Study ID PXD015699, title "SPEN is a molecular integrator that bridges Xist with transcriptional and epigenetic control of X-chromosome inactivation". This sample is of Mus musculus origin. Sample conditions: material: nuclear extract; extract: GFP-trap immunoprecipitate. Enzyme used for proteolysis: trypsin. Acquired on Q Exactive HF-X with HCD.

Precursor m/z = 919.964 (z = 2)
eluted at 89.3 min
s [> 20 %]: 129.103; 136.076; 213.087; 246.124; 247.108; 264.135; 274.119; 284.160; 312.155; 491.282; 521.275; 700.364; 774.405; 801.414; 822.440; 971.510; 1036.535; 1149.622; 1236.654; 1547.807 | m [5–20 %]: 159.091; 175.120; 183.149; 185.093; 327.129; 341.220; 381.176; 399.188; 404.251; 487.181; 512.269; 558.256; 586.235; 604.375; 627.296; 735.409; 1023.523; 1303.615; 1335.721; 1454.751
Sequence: QYPDVSLDVSMLSSLGK
Est. probability: 99%
Chemical formula: C80H131N19O28S; Matched intensity: 66%; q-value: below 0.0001; Protein's organism: Mus musculus; Measured neutral mass: 1837.913 Da; Order taken from the database: Q1-Y2, P3-D4, D8-V9, M11-L12, S14-K17
Labelled peaks: y1-H2O = 129.103, Imm-Y = 136.076, internal PD-CO = 185.093, internal PD = 213.087, a2 = 264.135, b2-H2O = 274.119, internal PDV = 312.155, internal PDVS = 399.188, y4 = 404.251, b4-NH3 = 487.181, y5 = 491.282, internal PDVSL = 512.269, internal PDVSLD = 627.296, y7 = 735.409, y15(2+) = 774.405, y8 = 822.440, y10 = 1036.535, y11 = 1149.622, y12 = 1236.654, y13 = 1335.721, y15 = 1547.807